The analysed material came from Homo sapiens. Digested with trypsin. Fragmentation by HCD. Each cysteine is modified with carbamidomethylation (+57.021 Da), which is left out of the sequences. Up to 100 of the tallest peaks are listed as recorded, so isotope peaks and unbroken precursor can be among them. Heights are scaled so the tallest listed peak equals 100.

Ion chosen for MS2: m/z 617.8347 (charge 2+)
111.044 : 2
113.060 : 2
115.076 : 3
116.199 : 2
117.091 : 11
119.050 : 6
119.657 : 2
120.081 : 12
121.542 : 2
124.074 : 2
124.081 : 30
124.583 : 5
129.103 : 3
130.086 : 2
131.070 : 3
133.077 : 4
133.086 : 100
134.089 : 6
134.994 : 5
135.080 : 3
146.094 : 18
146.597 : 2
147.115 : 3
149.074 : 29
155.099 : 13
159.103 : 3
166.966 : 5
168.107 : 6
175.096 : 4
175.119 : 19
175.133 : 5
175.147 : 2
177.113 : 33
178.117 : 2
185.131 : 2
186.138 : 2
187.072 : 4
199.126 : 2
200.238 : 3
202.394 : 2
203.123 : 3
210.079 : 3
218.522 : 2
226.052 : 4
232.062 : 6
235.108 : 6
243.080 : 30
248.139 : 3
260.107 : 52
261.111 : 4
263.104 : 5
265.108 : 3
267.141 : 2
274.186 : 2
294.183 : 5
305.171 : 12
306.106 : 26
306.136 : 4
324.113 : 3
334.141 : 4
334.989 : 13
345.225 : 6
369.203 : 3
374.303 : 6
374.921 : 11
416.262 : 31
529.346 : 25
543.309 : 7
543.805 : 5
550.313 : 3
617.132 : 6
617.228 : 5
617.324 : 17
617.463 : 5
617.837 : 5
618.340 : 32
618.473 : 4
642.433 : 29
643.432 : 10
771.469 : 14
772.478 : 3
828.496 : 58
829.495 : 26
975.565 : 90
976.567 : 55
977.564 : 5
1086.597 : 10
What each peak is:
* 175.119 = y(1)
* 274.186 = y(2)
* 345.225 = y(3)
* 416.262 = y(4)
* 529.346 = y(5)
* 642.433 = y(6)
* 771.469 = y(7)
* 828.496 = y(8)
* 975.565 = y(9)
* 260.107 = b(2)
* 1086.597 = y(10)-NH3
* 543.309 = y(10)-H2O++
* 243.080 = b(2)-NH3
* 617.837 = precursor++
* 185.131 = int. LA
* 187.072 = int. GE
* 334.141 = int. FGE
* 120.081 = imm(F)
* 261.111 = b(2) M+1
* 643.432 = y(6) M+1
* 772.478 = y(7) M+1
* 829.495 = y(8) M+1
* 976.567 = y(9) M+1
* 977.564 = y(9) M+2
Ranked matches: {"MQFGELLAAVR": "99%"}
Modified residues: none
Order taken from the database: M1-Q2